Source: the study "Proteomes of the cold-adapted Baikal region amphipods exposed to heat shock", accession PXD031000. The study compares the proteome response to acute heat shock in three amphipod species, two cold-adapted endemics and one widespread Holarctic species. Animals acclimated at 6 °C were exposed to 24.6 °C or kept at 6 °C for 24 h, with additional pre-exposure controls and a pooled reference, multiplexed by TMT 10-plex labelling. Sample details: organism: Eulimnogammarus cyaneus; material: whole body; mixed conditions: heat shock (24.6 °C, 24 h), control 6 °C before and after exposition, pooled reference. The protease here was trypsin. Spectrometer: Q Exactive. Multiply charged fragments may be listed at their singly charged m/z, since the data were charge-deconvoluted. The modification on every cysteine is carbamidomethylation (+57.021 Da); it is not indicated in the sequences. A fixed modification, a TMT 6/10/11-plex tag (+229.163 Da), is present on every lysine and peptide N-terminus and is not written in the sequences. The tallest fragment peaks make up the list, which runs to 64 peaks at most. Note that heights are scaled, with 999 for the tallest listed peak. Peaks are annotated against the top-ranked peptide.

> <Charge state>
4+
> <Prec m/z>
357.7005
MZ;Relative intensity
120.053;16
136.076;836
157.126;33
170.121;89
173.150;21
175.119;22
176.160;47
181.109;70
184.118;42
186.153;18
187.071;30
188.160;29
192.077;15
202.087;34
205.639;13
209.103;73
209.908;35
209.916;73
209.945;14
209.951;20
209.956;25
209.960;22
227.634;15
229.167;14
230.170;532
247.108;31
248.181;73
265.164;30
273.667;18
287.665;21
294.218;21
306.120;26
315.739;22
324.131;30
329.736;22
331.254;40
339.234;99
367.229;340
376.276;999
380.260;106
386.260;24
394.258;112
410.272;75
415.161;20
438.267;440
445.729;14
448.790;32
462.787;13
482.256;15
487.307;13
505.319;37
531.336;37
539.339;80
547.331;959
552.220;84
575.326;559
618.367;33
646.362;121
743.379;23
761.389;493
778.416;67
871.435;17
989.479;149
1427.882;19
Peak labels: 136.076 (imm(Y)) | 181.109 (internal AH-CO) | 184.118 (b1^2) | 187.071 (internal AD) | 209.103 (internal AH) | 230.170 (tag ion) | 324.131 (internal HAD) | 339.234 (a1) | 367.229 (b1) | 376.276 (y1) | 410.272 (a2) | 438.267 (b2) | 539.339 (y2) | 547.331 (a3) | 575.326 (b3) | 618.367 (a4) | 646.362 (b4) | 743.379 (b5-H2O) | 761.389 (b5) | 871.435 (b6-H2O)
Possible peptides:
* HAHADQYK | 99%
Formula: C58[13C]8H100N16[15N]2O17
Precursor mass error: +0.4 ppm
Backbone bonds with an ion: 7 of 7
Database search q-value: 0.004
Precursor neutral mass: 1426.773 Da
Stretches of unproven order: none